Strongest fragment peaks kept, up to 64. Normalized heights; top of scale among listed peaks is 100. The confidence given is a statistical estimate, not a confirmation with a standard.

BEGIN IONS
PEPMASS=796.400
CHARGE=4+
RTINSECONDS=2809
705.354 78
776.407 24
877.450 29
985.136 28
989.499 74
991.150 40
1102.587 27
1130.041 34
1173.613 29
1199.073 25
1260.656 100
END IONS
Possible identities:
1) VLSLSSSLHSSPNNSGFAHSALGNLSNESLR (60%)
Precursor neutral mass: 3181.571 Da
Fragment annotation: 705.354 y_6, 989.499 y_9, 1102.587 y_10, 1130.041 y_22^2+, 1173.613 y_11, 1260.656 y_12

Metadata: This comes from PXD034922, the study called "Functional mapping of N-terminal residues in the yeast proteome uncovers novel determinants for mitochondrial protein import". Derived from Saccharomyces cerevisiae. Proteolysis was carried out with trypsin. Fragmentation was carried out by HCD, with Q Exactive as the instrument.